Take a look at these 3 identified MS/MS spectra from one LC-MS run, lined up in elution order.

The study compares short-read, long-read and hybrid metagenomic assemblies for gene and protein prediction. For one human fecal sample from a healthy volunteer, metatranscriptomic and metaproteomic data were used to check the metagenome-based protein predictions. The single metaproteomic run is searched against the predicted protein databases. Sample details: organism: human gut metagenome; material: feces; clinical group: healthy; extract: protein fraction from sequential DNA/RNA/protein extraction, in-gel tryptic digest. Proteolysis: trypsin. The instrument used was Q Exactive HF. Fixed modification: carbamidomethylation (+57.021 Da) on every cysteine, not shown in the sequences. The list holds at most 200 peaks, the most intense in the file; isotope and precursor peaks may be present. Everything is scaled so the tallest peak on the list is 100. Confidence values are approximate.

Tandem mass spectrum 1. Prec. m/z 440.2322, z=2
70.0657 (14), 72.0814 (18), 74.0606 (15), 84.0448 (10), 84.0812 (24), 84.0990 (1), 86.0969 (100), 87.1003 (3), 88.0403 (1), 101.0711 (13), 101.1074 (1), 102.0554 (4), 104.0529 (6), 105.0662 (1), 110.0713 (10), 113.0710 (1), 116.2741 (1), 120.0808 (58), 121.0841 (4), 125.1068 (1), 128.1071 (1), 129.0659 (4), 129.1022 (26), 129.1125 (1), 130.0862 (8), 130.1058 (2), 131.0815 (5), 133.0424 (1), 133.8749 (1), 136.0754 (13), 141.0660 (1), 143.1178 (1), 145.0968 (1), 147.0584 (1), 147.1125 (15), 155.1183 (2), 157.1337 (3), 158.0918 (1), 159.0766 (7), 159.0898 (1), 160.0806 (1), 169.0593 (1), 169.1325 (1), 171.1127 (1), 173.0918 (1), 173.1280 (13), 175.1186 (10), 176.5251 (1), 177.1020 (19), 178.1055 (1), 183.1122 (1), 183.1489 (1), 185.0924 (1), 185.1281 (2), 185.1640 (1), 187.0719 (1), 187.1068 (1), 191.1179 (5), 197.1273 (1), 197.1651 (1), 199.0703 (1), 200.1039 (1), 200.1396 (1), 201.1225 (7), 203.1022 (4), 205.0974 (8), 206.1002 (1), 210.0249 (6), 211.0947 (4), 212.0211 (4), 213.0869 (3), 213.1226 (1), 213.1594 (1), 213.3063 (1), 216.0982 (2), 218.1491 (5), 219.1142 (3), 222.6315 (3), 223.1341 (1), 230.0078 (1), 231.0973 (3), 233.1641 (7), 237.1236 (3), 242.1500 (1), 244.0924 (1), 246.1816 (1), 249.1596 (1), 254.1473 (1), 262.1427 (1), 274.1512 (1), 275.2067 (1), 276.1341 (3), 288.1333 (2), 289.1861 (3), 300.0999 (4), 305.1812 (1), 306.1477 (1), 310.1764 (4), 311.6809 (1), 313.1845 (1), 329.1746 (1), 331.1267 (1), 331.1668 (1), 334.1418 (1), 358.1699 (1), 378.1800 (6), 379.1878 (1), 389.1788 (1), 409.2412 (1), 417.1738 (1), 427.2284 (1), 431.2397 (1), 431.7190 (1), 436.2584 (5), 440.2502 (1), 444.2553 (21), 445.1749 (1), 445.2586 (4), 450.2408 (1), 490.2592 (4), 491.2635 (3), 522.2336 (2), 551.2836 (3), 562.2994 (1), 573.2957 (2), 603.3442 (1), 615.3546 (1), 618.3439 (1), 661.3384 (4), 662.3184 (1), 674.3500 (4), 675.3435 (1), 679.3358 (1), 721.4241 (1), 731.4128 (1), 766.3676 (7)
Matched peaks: 147.1125 = y1; 218.1491 = y2; 289.1861 = y3; 436.2584 = y4; 551.2836 = y5; 679.3358 = y6; 766.3676 = y7; 201.1225 = b2; 329.1746 = b3; 662.3184 = b6; 129.1022 = y1-18; 130.0862 = y1-17; 200.1396 = y2-18; 661.3384 = y6-18; 331.1668 = y6-18(2+); 183.1122 = b2-18; 173.1280 = a2; 431.7190 = p-17(2+); 191.1179 = FA-28 internal; 216.0982 = SQ internal; 219.1142 = FA internal; 244.0924 = QD internal; 331.1267 = SQD internal; 84.0448 = Imm-Q-17; 84.0812 = Imm-K-17; 86.0969 = Imm-L/I; 88.0403 = Imm-D; 101.0711 = Imm-Q; 101.1074 = Imm-K; 120.0808 = Imm-F; 87.1003 = Imm-L/I 13C; 121.0841 = Imm-F 13C; 130.1058 = y1-18 13C
Proposed sequence: LSQDFAAK
Estimated probability: 0.99

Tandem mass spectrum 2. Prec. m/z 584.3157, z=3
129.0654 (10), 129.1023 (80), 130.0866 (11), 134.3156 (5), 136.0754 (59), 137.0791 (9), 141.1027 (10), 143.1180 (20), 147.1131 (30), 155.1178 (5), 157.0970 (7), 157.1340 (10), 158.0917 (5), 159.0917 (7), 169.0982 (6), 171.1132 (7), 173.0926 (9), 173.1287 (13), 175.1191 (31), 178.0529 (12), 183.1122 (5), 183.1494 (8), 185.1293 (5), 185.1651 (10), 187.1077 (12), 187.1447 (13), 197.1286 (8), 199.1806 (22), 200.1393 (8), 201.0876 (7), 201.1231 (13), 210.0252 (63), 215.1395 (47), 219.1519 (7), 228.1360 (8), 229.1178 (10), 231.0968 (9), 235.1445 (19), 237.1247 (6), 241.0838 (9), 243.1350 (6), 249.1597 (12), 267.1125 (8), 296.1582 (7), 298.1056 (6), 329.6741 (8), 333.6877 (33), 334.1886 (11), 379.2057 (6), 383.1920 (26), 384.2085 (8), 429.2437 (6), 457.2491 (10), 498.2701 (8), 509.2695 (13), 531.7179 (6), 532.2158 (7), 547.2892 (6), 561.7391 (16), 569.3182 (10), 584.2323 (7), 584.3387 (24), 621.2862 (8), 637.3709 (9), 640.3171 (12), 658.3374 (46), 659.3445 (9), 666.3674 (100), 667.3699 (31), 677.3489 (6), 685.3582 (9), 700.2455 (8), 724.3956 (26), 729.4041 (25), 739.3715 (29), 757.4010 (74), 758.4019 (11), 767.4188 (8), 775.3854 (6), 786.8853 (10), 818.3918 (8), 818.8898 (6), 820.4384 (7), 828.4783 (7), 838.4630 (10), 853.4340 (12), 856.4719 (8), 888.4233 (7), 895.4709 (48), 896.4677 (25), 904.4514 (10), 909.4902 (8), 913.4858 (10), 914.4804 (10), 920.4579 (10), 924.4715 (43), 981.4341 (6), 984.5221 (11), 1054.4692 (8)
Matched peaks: 175.1191 = y1; 498.2701 = y4; 569.3182 = y5; 666.3674 = y6; 333.6877 = y6(2+); 767.4188 = y7; 384.2085 = y7(2+); 838.4630 = y8; 895.4709 = y9; 658.3374 = b6; 329.6741 = b6(2+); 757.4010 = b7; 379.2057 = b7(2+); 856.4719 = b8; 913.4858 = b9; 457.2491 = b9(2+); 984.5221 = b10; 739.3715 = b15(2+); 158.0917 = y1-17; 820.4384 = y8-18; 640.3171 = b6-18; 729.4041 = a7; 828.4783 = a8; 228.1360 = GAV internal; 334.1886 = y6(2+) 13C; 659.3445 = b6 13C; 667.3699 = y6 13C; 758.4019 = b7 13C; 896.4677 = y9 13C
Proposed sequence: RMEIGAVVGATPASHVR
Estimated probability: 0.99

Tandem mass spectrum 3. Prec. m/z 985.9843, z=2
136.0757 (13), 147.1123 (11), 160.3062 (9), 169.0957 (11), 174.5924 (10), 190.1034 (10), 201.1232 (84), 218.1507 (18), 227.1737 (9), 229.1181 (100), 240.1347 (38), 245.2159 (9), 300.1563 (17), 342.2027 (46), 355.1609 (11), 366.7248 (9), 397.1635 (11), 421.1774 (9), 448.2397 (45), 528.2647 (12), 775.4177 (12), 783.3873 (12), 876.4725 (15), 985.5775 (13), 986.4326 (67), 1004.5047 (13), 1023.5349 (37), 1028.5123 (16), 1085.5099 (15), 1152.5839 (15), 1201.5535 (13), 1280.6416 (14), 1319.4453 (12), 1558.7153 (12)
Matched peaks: 147.1123 = y1; 218.1507 = y2; 448.2397 = y4; 775.4177 = y7; 876.4725 = y8; 1023.5349 = y9; 1152.5839 = y10; 1280.6416 = y11; 1558.7153 = y13; 229.1181 = b2; 342.2027 = b3; 528.2647 = b5; 201.1232 = a2; 227.1737 = LL internal; 300.1563 = LAD internal; 136.0757 = Imm-Y
Proposed sequence: DLLADYQEFTDLVTEAK
Estimated probability: 0.99